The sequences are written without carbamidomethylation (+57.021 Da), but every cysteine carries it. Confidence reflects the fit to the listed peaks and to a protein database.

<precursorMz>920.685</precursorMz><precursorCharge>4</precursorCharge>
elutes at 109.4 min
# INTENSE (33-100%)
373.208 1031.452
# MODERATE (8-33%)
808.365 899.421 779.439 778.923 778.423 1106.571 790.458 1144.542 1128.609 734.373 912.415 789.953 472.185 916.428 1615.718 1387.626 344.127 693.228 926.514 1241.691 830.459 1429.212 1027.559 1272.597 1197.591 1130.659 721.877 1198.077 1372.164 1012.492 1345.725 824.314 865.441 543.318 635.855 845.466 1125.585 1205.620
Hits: {"[+43.0058]-CSEGSFLLTTFPRPVTVEPMDQLDDEEGLPEK": "fairly confident"}
Backbone bonds with an ion: 10 of 31
Organism: Homo sapiens
Stretches of unproven order: C1-L8, T9-F11, P12-E18, P19-M20, D25-E27, G28-L29, P30-K32
Ions assigned:
344.127  PMD internal
373.208  y3+
472.185  PMDQ internal
543.318  y5+
693.228  b6-H2O+
808.365  y14++
916.428  y8+
1031.452  y9+
1144.542  y10+
1197.591  y21++
1272.597  y11+
1372.164  y24++
1387.626  y12+
1615.718  y14+

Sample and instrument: Sample species: Homo sapiens. Experimental condition: strain: U2OS; extract: His10-SUMO-2 conjugate purification (denaturing). Enzyme used for proteolysis: trypsin. Method used for fragmentation: HCD.